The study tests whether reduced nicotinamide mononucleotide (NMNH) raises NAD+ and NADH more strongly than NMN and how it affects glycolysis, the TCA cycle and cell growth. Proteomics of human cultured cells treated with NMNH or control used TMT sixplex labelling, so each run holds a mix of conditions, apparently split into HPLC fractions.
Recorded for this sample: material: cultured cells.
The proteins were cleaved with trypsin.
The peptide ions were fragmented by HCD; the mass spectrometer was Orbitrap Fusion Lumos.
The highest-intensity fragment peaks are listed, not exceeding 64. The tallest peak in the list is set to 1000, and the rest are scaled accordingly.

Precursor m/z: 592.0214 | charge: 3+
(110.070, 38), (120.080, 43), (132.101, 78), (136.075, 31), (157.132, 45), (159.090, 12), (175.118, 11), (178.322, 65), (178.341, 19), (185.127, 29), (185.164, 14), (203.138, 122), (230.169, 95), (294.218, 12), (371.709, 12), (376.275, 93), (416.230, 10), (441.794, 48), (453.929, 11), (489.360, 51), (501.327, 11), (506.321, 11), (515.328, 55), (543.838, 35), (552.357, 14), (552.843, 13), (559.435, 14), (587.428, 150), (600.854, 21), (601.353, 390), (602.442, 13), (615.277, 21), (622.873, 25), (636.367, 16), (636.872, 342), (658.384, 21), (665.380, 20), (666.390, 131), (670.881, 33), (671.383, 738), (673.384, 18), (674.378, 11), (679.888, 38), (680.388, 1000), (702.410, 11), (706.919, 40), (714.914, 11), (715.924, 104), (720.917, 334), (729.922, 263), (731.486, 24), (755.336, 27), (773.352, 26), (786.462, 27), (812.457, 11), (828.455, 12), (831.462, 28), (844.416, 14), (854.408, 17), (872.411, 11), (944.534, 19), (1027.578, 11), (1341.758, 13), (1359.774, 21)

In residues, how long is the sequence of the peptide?
Its length is 13 residues.

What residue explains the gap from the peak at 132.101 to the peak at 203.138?
The peaks are 71.037 apart, matching alanine (A) with residue mass 71.037.

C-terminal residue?
L/I (leucine or isoleucine).

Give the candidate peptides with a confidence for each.
(tmt)-K(tmt)PPTFGDASVIAL (0.99)

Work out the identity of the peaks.
* 680.388 = b9++
* 671.383 = b9-H2O++
* 601.353 = b7++
* 636.872 = b8++
* 720.917 = b10-H2O++
* 729.922 = b10++
* 587.428 = b1+
* 203.138 = y2+
* 230.169 = tag ion
* 132.101 = y1+
* 515.328 = b5++
* 441.794 = b4++
* 120.080 = F immonium
* 543.838 = b6++
* 185.127 = y2-H2O+
* 786.462 = b11++
* 615.277 = PPTFGD internal
* 1359.774 = b9+
* 559.435 = a1+
* 1341.758 = b9-H2O+
* 294.218 = b1++
* 506.321 = b5-H2O++

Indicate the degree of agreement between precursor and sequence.
Theory gives m/z 592.0220; the error is then -1.0 ppm.

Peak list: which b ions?
b1, b4, b5, b6, b7, b8, b9, b10 and b11.